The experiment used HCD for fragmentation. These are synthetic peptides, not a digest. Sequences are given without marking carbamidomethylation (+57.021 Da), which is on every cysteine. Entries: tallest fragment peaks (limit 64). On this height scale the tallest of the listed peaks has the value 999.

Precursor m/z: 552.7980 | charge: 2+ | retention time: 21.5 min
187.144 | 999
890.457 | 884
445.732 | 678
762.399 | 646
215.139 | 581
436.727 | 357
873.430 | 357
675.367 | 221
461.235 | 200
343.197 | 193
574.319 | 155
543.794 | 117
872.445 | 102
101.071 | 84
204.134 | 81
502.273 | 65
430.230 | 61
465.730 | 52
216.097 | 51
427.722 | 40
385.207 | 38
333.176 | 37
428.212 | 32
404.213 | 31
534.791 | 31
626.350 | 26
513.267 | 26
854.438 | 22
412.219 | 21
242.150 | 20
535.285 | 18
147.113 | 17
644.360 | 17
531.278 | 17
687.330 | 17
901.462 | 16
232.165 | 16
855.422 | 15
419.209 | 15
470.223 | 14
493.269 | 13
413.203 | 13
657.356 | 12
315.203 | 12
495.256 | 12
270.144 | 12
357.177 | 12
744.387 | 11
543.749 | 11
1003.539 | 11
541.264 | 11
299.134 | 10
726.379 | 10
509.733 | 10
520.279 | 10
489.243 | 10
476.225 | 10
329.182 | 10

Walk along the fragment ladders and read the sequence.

Precursor (2+) at m/z 552.7980: neutral mass 1103.581 Da.

y ladder, read from the C-terminal end, beginning with water plus a proton (19.018):
y1 147.113: +128.095 = K
y2 204.134: +57.021 = G
y3 333.176: +129.042 = E
y4 404.213: +71.037 = A
y5 461.235: +57.022 = G
y6 574.319: +113.084 = L/I
y7 675.367: +101.048 = T
y8 762.399: +87.032 = S
y9 890.457: +128.058 = Q
y10 1003.539: +113.082 = L/I
Last y ion to whole peptide (MH+): 101.05 = T

From the N-terminus, the b series, with one proton (1.007) as its origin:
b2 215.139: +214.132 = possibly L/I + T (order not shown)
b3 343.197: +128.058 = Q
b4 430.230: +87.033 = S
b5 531.278: +101.048 = T
b6 644.360: +113.082 = L/I
b 901.462: +257.102 = possibly A + W, or C(+57.02) + P, or E + Q (order not shown)
Beyond the last b ion, up to the whole peptide (MH+, less water): 185.12 = possibly G + K (order not shown)

The matching sequence is TIQSTLGAEGK, which has a calculated mass of 1103.582 Da. The masses do not tell L from I, so that choice is not read from the ladders.

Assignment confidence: 0.99
Fragment assignments: a2 at 187.144, y9 at 890.457, y9 2+ at 445.732, y8 at 762.399, b2 at 215.139, y9-H2O 2+ at 436.727, y9-NH3 at 873.430, y7 at 675.367, y5 at 461.235, b3 at 343.197, y6 at 574.319, precursor-H2O 2+ at 543.794, y9-H2O at 872.445, imm Q at 101.071, y2 at 204.134, y10 2+ at 502.273, b4 at 430.230, int(QS) at 216.097, y3 at 333.176, y4 at 404.213, b6-H2O at 626.350, b5-H2O at 513.267, b4-H2O at 412.219, int(IQ) at 242.150, y1 at 147.113, b6 at 644.360, b5 at 531.278, b9 at 901.462, y10-H2O 2+ at 493.269, b4-NH3 at 413.203, y7-H2O at 657.356, a3 at 315.203, y8-H2O at 744.387, y10 at 1003.539, y7-H2O 2+ at 329.182